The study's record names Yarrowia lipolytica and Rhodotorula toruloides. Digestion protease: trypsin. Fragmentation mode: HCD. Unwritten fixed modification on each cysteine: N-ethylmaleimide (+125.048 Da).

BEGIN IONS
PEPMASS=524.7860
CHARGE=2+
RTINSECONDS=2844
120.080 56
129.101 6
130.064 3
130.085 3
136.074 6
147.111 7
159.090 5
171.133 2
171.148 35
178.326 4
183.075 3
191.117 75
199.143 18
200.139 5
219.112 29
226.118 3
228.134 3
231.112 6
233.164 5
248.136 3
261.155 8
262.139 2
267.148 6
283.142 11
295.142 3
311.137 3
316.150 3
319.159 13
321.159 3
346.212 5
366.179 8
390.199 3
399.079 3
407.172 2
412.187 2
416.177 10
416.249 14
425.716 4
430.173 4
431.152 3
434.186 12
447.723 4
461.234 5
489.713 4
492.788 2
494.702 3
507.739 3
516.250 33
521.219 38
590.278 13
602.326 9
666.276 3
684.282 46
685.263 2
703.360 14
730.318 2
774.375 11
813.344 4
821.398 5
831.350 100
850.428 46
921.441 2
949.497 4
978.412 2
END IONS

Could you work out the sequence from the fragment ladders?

The 2+ precursor ion, m/z 524.7860, has neutral mass 1047.557 Da.

Stepping through the y ions from the C-terminus, beginning from water plus a proton (19.018):
y1 147.111: +128.093 = K
y2 261.155: +114.044 = N
y3 390.199: +129.044 = E
y4 461.234: +71.035 = A
y5 590.278: +129.044 = E
y6 703.360: +113.082 = L/I
y7 850.428: +147.068 = F
y8 949.497: +99.069 = V
Last y ion to whole peptide (MH+): 99.07 = V

b series, read from the N-terminus, starting from a proton (1.007):
b2 199.143: +198.136 = a mass that would fit V + V
b3 346.212: +147.069 = F

Record: peptide VVFLEAENK, matched; mass 1047.560 Da, calculated. Caveat: nothing in these steps tells L from I.

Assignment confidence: firm, 99%
Peaks accounted for: y1 at 147.111; y2 at 261.155; y3 at 390.199; y4 at 461.234; y5 at 590.278; y6 at 703.360; y7 at 850.428; y7(2+) at 425.716; y8 at 949.497; b2 at 199.143; b3 at 346.212; y1-H2O at 129.101; y1-NH3 at 130.085; a2 at 171.148; Imm-F at 120.080